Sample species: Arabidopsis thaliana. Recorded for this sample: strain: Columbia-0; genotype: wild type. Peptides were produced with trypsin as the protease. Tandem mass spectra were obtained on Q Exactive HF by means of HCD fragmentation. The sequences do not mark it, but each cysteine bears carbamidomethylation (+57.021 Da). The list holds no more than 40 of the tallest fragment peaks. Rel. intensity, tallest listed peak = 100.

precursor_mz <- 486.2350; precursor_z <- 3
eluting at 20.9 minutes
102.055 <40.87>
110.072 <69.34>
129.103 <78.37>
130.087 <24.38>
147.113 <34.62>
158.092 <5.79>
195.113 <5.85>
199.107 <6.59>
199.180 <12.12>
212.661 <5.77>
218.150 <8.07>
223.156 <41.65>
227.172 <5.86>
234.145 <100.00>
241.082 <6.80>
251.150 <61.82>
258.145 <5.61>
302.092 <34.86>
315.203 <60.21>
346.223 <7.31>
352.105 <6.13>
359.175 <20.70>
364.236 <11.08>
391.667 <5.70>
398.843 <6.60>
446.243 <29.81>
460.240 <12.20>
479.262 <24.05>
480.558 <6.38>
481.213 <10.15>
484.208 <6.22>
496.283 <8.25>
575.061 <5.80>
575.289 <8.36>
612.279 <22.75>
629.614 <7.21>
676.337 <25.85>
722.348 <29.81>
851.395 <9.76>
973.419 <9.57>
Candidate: HLIDQDEKEDSK [firm, 99%]
Mods: none | Bond coverage: 7 of 11 | Precursor neutral mass: 1455.683 Da
What each peak is: 102.055 imm E | 110.072 imm H | 129.103 y1-H2O | 130.087 y1-NH3 | 147.113 y1 | 223.156 a2 | 234.145 y2 | 251.150 b2 | 258.145 internal EK | 346.223 b3-H2O | 359.175 y6-H2O++ | 364.236 b3 | 479.262 b4 | 480.558 precursor-NH3+++ | 481.213 y8-NH3++ | 612.279 b10++ | 722.348 b6 | 851.395 b7
Probable co-eluting peptide: KHEEEETEMPAK (3+), giving 218.150 y2 | 315.203 y3 | 446.243 y4 | 575.289 y5 | 676.337 y6